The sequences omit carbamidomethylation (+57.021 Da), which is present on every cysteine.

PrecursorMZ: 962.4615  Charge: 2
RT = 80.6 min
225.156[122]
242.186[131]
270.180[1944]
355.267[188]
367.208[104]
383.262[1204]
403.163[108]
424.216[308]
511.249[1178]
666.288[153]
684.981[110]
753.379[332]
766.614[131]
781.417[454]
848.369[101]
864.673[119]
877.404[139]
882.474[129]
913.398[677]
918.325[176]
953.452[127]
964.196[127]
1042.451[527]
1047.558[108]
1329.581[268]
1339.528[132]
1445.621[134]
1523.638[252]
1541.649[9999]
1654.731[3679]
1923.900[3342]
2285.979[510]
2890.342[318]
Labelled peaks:
* 424.216 = y4
* 511.249 = y5
* 753.379 = y7
* 913.398 = y8
* 1042.451 = y9
* 1329.581 = y11
* 1541.649 = y13
* 1654.731 = y14
* 877.404 = y15²⁺
* 270.180 = b3
* 383.262 = b4
* 781.417 = b7
* 882.474 = b8
* 1523.638 = y13-H2O
* 242.186 = a3
* 355.267 = a4
* 953.452 = parent-H2O²⁺
* 1923.900 = parent
* 403.163 = int CEI
Peptide: GLVLPDWTECEISGYGK
How sure: high, 99%
Mods: only the fixed ones | Elemental formula: C86H130N20O28S | Theoretical neutral mass: 1922.9084 Da | Matched intensity: 91% | Bonds covered: 10 of 16 | Neutral mass: 1922.908 Da | Residues whose order the peaks leave open: G1-L2, P5-D6, E11-I12, G14-K17

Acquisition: The sample was digested using trypsin. Mass spectrometer used: timsTOF Pro.